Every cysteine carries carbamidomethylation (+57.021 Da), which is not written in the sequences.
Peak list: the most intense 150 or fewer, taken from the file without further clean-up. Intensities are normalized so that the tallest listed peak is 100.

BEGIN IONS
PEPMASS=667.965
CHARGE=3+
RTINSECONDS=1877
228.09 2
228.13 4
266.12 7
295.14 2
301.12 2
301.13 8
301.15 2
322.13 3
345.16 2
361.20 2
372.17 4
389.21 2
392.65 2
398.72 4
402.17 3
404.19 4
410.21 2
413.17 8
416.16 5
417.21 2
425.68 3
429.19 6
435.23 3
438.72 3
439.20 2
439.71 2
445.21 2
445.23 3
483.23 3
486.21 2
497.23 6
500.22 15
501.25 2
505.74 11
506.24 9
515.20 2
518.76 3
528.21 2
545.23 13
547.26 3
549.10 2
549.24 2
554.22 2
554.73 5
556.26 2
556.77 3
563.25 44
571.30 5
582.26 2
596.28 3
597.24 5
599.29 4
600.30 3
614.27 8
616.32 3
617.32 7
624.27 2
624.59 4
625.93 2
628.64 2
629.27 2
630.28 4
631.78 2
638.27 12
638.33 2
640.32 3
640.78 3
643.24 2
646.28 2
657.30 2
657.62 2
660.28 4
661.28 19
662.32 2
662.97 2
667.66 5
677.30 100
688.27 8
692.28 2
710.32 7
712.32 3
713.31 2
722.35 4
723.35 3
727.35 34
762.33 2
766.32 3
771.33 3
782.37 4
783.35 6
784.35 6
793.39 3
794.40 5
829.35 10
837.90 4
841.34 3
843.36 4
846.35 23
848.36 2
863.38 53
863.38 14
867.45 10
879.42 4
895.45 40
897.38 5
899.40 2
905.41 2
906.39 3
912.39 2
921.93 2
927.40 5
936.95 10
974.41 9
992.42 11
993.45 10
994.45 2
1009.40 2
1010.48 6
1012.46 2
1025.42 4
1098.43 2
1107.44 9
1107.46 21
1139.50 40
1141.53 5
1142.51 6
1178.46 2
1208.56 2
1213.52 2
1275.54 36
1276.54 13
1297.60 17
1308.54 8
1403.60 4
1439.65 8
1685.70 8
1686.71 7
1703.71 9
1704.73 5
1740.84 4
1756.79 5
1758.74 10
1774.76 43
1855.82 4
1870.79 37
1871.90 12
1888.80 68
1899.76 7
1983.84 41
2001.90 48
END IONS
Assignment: INAYHQPADEWNDSWR
Reliability: 99%
Formula: C89H120N26O28; Theoretical neutral mass: 2000.8765 Da; Explained intensity: 63%; Protein: M28-family zinc peptidase (CCNA_03205, A0A0H3CE84)
Fragment matches: 677.30: y5; 1888.80: y15; 2001.90: prec; 563.25: y4; 1774.76: y14; 895.45: b8; 1139.50: b10; 1870.79: y15-H2O; 1275.54: y10; 727.35: b6; 846.35: y6-NH3; 1107.46: y8; 500.22: int. AYHQ; 863.38: y6; 545.23: y8-H2O++; 1276.54: y10 isotope; 638.27: y10++; 992.42: y7; 505.74: b9++; 867.45: a8; 993.45: b9-NH3; 1703.71: y13; 974.41: y7-H2O; 506.24: b9++ isotope; 1439.65: b12; 413.17: int. PADE; 301.13: int. YH; 1685.70: y13-H2O; 1308.54: b11-NH3; 1686.71: y13-H2O isotope; 710.32: b6-NH3; 266.12: int. HQ; 429.19: int. YHQ; 1010.48: b9; 497.23: b9-NH3++; 1403.60: y11; 228.13: b2; 599.29: b5; 404.19: b7-NH3++; 660.28: y5-NH3; 372.17: int. AYH; 843.36: y13-H2O++; 600.30: b5 isotope; 994.45: b9-NH3 isotope; 486.21: int. NAYH; 361.20: y2; 439.71: b8-NH3++; 582.26: b5-NH3; 629.27: y10-H2O++; 445.21: b4-NH3; 762.33: y12-NH3++; 554.22: y8++

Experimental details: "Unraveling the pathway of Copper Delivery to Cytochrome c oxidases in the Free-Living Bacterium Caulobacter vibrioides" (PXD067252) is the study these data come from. Species of origin: Caulobacter vibrioides NA1000. Experimental condition: strain: NA1000; material: whole cells. Proteolysis was carried out with trypsin. The measurements were made on timsTOF Pro.